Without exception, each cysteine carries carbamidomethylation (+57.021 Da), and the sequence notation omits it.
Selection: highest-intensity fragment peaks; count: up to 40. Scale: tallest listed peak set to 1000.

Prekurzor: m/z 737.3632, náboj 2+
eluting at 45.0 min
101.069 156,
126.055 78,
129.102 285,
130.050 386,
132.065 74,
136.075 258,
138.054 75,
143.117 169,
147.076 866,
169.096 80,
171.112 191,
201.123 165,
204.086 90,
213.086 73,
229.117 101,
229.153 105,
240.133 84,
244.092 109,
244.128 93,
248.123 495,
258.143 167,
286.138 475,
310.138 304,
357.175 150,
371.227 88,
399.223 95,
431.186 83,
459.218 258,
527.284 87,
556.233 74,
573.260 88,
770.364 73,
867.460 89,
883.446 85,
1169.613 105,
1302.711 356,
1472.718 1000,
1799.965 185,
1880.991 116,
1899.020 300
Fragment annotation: 147.076 -> y1, 248.123 -> y2, 286.138 -> b3, 130.050 -> y1-NH3, 459.218 -> y4-H2O, 171.112 -> b2, 143.117 -> a2, 258.143 -> a3, 201.123 -> internal DL-CO, 101.069 -> imm(Q), 357.175 -> internal DLQ, 244.092 -> internal QD, 229.117 -> internal DL, 399.223 -> b4, 573.260 -> y5-H2O, 371.227 -> a4, 527.284 -> b5, 883.446 -> b8, 770.364 -> b7
Possible sequences:
1. AVDLQDQINTQTQ [almost certain, 99%]
Elemental formula: C60H100N18O25 | Calculated mass: 1472.7107 Da | Backbone bonds with an ion: 8 of 12 | Protein match: Apolipoprotein A-IV (Apoa4, P06728)

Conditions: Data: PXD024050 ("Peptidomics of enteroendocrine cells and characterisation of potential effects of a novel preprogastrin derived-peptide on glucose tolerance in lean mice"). Sample source (organism): Mus musculus. The workflow contained no protease digestion step. Acquired on Q Exactive.